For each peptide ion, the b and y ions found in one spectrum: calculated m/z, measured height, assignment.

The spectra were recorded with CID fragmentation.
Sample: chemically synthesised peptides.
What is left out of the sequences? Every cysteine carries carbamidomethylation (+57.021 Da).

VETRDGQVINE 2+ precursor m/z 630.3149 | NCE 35
229.118 → 4 "b2"
262.103 → 30 "y2"
329.661 → 1 "b6++"
330.166 → 1 "b3"
375.187 → 14 "y3"
393.691 → 2 "b7++"
443.225 → 8 "b8++"
465.736 → 2 "y8++"
474.256 → 9 "y4"
486.267 → 9 "b4"
499.767 → 9 "b9++"
516.259 → 6 "y9++"
556.788 → 35 "b10++"
580.781 → 30 "y10++"
601.294 → 13 "b5"
602.314 → 10 "y5"
658.315 → 4 "b6"
659.336 → 3 "y6"
774.363 → 4 "y7"
786.374 → 23 "b7"
885.442 → 52 "b8"
930.464 → 2 "y8"
998.527 → 100 "b9"
1031.512 → 8 "y9"
1112.569 → 4 "b10"

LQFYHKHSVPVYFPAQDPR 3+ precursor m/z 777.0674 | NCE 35
272.172 → 24 "y2"
570.801 → 12 "b9++"
586.294 → 1 "y5"
595.304 → 11 "y10++"
619.327 → 1 "b10++"
644.838 → 1 "y11++"
668.862 → 5 "b11++"
683.347 → 13 "y6"
689.341 → 1 "b5"
750.393 → 11 "b12++"
756.883 → 2 "y13++"
823.928 → 13 "b13++"
830.416 → 5 "y7"
872.454 → 3 "b14++"
889.460 → 2 "y15++"
954.494 → 4 "b7"
993.479 → 5 "y8"
1029.515 → 100 "b17++"
1044.526 → 4 "y17++"
1140.595 → 11 "b9"
1189.600 → 9 "y10"

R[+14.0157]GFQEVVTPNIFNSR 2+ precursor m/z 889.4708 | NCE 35
262.151 → 2 "y2"
375.214 → 4 "b3"
376.194 → 6 "y3"
466.253 → 3 "b8++"
474.749 → 6 "y8++"
503.272 → 7 "b4"
514.780 → 2 "b9++"
523.262 → 12 "y4"
524.283 → 3 "y9++"
571.801 → 3 "b10++"
573.817 → 1 "y10++"
628.343 → 13 "b11++"
632.315 → 46 "b5"
636.346 → 8 "y5"
638.338 → 2 "y11++"
701.878 → 3 "b12++"
731.383 → 21 "b6"
750.389 → 4 "y6"
758.899 → 2 "b13++"
802.415 → 22 "b14++"
804.412 → 3 "y14++"
830.452 → 77 "b7"
847.442 → 62 "y7"
931.500 → 86 "b8"
948.490 → 39 "y8"
1028.552 → 6 "b9"
1047.558 → 49 "y9"
1142.595 → 26 "b10"
1146.627 → 100 "y10"
1255.679 → 44 "b11"
1275.669 → 21 "y11"
1402.748 → 27 "b12"
1403.728 → 18 "y12"
1516.791 → 13 "b13"
1550.796 → 15 "y13"
1603.823 → 15 "b14"
1607.818 → 20 "y14"

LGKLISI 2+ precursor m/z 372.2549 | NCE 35
132.102 → 39 "y1"
171.113 → 14 "b2"
219.134 → 86 "y2"
287.202 → 2 "y5++"
299.208 → 10 "b3"
306.708 → 24 "b6++"
315.713 → 22 "y6++"
332.218 → 8 "y3"
412.292 → 10 "b4"
445.302 → 6 "y4"
525.376 → 100 "b5"
573.397 → 37 "y5"
612.408 → 100 "b6"
630.419 → 94 "y6"